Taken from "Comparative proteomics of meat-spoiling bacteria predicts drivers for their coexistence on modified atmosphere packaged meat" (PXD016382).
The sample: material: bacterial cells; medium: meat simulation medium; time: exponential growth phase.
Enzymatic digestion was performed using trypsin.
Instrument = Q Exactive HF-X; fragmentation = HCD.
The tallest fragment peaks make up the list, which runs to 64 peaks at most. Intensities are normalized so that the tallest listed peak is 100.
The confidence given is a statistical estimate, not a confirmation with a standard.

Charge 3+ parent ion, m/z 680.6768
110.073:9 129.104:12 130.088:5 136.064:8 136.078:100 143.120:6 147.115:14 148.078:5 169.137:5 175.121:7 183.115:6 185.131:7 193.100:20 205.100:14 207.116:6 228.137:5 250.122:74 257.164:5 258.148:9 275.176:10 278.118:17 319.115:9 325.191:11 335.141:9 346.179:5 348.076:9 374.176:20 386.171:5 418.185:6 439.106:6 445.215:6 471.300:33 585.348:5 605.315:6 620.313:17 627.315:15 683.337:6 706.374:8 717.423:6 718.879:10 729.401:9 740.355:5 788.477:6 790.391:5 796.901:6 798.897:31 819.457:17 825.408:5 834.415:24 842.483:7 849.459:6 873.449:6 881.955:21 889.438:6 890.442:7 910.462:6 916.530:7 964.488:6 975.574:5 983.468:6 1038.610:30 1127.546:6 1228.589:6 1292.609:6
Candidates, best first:
1. (+57.02)-GYGIINHTYDSYQPVQK (60%)
Peaks accounted for: imm(Y) (136.078) | a2+ (250.122) | y4+ (471.300) | y15++ (881.955) | b2+ (278.118) | y1+ (147.115) | y1-H2O+ (129.104) | internal QPV (325.191) | y2+ (275.176) | y2-NH3+ (258.148) | imm(H) (110.073) | b3+ (335.141) | y7+ (849.459) | y9+ (1127.546) | y8+ (964.488) | y15-NH3++ (873.449) | y13++ (796.901) | y11++ (683.337) | y2-H2O+ (257.164) | y1-NH3+ (130.088) | internal IN (228.137) | y12++ (740.355)